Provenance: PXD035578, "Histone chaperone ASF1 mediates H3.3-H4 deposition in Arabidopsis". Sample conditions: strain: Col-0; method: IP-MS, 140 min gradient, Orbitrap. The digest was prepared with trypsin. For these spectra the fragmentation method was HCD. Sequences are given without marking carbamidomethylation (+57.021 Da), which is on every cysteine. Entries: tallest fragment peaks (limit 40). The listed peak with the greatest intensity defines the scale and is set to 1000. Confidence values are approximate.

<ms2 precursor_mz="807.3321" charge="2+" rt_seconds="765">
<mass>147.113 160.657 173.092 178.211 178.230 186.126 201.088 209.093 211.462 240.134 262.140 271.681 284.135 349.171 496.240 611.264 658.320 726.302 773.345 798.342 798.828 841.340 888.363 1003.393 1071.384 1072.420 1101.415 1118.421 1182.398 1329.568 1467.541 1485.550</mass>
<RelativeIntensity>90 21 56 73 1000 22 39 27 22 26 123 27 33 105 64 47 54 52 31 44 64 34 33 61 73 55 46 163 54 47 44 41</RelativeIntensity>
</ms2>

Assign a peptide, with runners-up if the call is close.
KGTQQDDDDDFSDK - 99%

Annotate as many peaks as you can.
1118.421 [b10] | 262.140 [y2] | 349.171 [y3] | 147.113 [y1] | 1071.384 [y9] | 496.240 [y4] | 798.828 [precursor-NH3++] | 1003.393 [b9] | 658.320 [b6] | 1182.398 [y10-NH3] | 726.302 [y6] | 611.264 [y5] | 1101.415 [b10-NH3] | 798.342 [precursor-H2O++] | 1467.541 [b13] | 1485.550 [y13] | 888.363 [b8] | 773.345 [b7] | 186.126 [b2]

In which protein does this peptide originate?
Eukaryotic translation initiation factor 5B (AT9943_LOCUS5686, A0A7G2E3E1), residues 72 to 85; it is shared, with other genes numbering 6.